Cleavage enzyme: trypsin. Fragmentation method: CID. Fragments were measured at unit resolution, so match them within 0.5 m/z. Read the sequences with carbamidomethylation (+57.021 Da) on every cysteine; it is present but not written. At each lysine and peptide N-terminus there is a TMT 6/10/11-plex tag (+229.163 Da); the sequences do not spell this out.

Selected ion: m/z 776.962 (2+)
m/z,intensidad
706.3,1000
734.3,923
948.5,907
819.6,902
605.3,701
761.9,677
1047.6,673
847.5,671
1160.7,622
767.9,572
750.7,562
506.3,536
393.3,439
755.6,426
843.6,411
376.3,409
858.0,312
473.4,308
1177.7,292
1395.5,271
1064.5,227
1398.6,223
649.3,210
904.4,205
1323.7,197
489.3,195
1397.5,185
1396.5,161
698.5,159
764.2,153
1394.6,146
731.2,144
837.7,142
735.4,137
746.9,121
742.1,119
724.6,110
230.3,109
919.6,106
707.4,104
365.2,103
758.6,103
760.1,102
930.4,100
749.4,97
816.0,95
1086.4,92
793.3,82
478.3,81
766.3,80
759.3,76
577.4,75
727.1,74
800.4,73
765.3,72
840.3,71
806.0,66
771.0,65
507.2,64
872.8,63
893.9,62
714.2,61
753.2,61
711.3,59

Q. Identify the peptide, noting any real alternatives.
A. YLVELGCIK [secure, 99%]

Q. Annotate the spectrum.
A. a1+ = 365.2, y1+ = 376.3, b1+ = 393.3, a2+ = 478.3, y2+ = 489.3, b2+ = 506.3, b2+ isotope = 507.2, a3+ = 577.4, b3+ = 605.3, y3+ = 649.3, y4+ = 706.3, y4+ isotope = 707.4, b4+ = 734.3, b4+ isotope = 735.4, parent-H2O++ = 767.9, y5+ = 819.6, b5+ = 847.5, b6+ = 904.4, y6+ = 948.5, y7+ = 1047.6, b7+ = 1064.5, y8+ = 1160.7, b8+ = 1177.7